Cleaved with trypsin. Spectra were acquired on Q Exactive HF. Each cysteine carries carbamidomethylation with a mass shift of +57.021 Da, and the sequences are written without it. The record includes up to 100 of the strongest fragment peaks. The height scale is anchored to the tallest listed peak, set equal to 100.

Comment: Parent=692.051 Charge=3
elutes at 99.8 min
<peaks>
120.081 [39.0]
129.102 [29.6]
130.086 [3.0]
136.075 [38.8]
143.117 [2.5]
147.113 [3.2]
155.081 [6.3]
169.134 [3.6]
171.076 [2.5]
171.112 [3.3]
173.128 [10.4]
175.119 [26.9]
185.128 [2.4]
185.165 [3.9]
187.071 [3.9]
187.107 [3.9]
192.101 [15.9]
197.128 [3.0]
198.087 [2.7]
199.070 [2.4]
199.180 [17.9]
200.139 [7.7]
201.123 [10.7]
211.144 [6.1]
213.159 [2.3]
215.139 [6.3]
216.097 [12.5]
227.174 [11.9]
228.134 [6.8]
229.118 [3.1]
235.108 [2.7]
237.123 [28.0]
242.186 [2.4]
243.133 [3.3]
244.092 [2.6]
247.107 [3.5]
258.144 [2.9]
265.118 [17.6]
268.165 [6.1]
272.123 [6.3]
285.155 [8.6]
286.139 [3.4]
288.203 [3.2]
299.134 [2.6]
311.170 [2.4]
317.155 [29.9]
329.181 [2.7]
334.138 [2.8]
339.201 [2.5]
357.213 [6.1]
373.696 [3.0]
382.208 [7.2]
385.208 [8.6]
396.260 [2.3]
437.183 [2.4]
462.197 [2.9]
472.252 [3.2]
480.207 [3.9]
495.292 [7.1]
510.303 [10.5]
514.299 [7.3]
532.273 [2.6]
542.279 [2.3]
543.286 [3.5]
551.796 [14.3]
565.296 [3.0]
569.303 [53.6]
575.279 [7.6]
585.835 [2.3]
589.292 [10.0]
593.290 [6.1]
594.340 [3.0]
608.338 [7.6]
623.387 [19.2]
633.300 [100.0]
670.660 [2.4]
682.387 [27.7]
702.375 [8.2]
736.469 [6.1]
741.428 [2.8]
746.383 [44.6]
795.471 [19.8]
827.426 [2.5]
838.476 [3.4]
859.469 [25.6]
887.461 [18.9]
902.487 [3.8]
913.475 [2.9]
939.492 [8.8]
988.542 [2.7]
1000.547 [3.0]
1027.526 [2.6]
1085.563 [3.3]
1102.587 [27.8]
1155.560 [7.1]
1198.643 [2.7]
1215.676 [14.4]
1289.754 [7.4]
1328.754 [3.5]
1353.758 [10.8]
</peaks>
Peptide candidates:
1. YTNTLKPGLNIIIPVM[+15.9949]DR: almost certain
PTMs: oxidation on M16 | Theoretical neutral mass: 2073.1292 Da | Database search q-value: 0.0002 | Observed mass: 2073.131 Da
Ions assigned: immonium Y 136.075, internal-GL-CO 143.117, internal-PG 155.081, internal-PV-CO 169.134, internal-GL 171.112, y(1) 175.119, internal-PV 197.128, internal-TN-H2O 198.087, internal-II-CO 199.180, internal-LN-CO 200.139, internal-IP 211.144, internal-TL 215.139, internal-TN 216.097, internal-II 227.174, internal-LN 228.134, a(2) 237.123, internal-LK 242.186, b(2)-H2O 247.107, b(2) 265.118, internal-PGL 268.165, y(5)-CH4SO(2+) 285.155, internal-NTL-H2O 311.170, y(5)(2+) 317.155, internal-NTL 329.181, y(6)(2+) 373.696, internal-PGLN 382.208, internal-LKPG 396.260, y(3) 437.183, b(4)-H2O 462.197, y(4)-CH4SO 472.252, b(4) 480.207, internal-PGLNI 495.292, b(10)-NH3(2+) 543.286, b(10)(2+) 551.796, a(5) 565.296, y(5)-CH4SO 569.303, b(5)-H2O 575.279, b(5) 593.290, b(11)(2+) 608.338, y(5) 633.300, y(6)-CH4SO 682.387, y(13)(2+) 741.428, y(6) 746.383, y(7)-CH4SO 795.471, y(7) 859.469, b(9) 988.542, b(10)-NH3 1085.563, b(10) 1102.587, b(11)-NH3 1198.643, b(11) 1215.676, y(12)-CH4SO 1289.754, b(12) 1328.754, y(12) 1353.758